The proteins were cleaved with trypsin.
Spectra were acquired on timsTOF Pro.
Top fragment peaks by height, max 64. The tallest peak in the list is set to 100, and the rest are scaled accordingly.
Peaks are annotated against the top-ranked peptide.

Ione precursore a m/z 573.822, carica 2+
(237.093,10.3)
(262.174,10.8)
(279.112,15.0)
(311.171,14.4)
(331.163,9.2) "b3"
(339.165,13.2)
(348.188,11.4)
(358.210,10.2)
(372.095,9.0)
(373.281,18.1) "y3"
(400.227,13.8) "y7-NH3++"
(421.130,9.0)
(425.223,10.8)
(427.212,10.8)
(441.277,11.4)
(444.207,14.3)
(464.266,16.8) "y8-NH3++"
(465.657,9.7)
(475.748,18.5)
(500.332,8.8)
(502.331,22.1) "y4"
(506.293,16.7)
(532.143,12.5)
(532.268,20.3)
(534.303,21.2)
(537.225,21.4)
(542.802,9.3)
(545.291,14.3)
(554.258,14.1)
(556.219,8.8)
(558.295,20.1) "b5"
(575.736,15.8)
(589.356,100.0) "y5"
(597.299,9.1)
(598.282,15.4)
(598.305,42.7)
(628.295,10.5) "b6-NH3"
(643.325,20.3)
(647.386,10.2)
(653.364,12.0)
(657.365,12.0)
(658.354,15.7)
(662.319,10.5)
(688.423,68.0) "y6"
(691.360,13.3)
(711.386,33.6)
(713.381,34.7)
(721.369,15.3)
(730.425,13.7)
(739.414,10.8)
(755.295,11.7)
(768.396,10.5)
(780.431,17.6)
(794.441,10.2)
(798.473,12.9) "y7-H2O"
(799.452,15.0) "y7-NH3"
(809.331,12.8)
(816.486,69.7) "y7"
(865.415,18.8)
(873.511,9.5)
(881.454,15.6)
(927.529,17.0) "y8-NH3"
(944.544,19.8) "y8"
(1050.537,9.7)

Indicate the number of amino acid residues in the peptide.
It has 10 residues.

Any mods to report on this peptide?
No.

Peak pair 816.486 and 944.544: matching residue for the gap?
Gap: 128.058 | Match: glutamine (Q) | Residue mass: 128.059

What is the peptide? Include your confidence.
TTQQVSEILK (confidence 0.99)